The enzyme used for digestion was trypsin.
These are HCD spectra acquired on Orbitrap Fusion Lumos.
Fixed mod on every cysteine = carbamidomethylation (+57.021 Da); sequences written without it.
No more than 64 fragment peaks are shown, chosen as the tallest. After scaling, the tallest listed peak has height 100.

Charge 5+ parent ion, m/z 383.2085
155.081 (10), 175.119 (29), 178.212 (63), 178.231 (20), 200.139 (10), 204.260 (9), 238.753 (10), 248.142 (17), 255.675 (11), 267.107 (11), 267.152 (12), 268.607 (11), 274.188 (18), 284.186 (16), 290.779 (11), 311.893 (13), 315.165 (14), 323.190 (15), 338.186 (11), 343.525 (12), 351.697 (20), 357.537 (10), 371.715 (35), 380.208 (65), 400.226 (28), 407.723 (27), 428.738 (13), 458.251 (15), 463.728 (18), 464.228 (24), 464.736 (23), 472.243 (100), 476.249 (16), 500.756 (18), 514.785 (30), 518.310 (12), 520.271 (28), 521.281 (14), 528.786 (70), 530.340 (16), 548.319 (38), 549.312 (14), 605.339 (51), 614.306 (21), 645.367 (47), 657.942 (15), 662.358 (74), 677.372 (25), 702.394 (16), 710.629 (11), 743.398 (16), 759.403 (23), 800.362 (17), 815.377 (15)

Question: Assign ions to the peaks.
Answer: 155.081 internal PG; 175.119 y1; 315.165 b8^3+; 380.208 y6^2+; 400.226 y2-NH3; 407.723 b7^2+; 428.738 y7^2+; 463.728 b8-NH3^2+; 472.243 b8^2+; 518.310 y3; 520.271 b9-NH3^2+; 528.786 b9^2+; 605.339 y4; 614.306 internal PHHEL; 662.358 y5; 677.372 b6; 759.403 y6

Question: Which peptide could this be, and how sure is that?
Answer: KKGEPHHELPPGSTK(+114.04)R
Estimated probability: 0.99

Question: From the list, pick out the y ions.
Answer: y1, y3, y4, y5, y6 and y7.

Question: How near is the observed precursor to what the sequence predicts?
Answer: The m/z calculates to 383.2088, so the error is -0.7 ppm.